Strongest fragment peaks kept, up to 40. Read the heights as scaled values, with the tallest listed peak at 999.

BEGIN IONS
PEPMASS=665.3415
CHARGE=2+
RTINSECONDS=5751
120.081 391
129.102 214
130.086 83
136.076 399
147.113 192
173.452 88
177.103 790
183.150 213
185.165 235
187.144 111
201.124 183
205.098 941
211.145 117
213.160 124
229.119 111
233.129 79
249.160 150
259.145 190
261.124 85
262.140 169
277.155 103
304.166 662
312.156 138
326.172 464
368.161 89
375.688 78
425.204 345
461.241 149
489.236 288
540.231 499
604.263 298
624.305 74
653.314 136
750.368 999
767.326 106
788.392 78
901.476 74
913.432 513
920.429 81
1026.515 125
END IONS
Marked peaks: {"y1+ +K": 147.113, "y2+ +D": 262.140, "y3+ +Y": 425.204, "y4+ +D": 540.231, "y5+ +I": 653.314, "y6+ +P": 750.368, "y6++": 375.688, "y7+ +Y": 913.432, "y8+ +I": 1026.515, "b2+ +GF": 205.098, "b3+ +V": 304.166, "y1-H2O+": 129.102, "y1-NH3+": 130.086, "a2+": 177.103, "internal-PI-CO": 183.150, "internal-VI-CO": 185.165, "internal-ID-CO": 201.124, "internal-PI": 211.145, "internal-VI": 213.160, "internal-ID": 229.119, "internal-YP-CO": 233.129, "internal-IY-CO": 249.160, "internal-YP": 261.124, "internal-IY": 277.155, "internal-PID": 326.172, "internal-YPID": 489.236, "internal-PIDYD": 604.263, "F immonium": 120.081, "Y immonium": 136.076}
Candidates: {"GFVIYPIDYDK": "99%"}
Mods: none; Intensity explained: 88%; Bonds covered: 9 of 10; Species: Fusobacterium nucleatum

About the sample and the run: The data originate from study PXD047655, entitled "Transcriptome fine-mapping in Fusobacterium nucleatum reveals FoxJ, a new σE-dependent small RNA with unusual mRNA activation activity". This one is from Fusobacterium nucleatum subsp. nucleatum ATCC 23726. The study maps transcript 5' and 3' ends in Fusobacterium nucleatum and characterises FoxJ, a sigma E-dependent small RNA. Proteomics compared cells overexpressing FoxJ from a plasmid with empty-plasmid controls, by analysis of an excised SDS gel band and by label-free total proteome analysis. Sample conditions: strain: ATCC 23726; material: cells; genome: NZ_CP028109.1. The protease used was trypsin. Instrument: Orbitrap Fusion, HCD.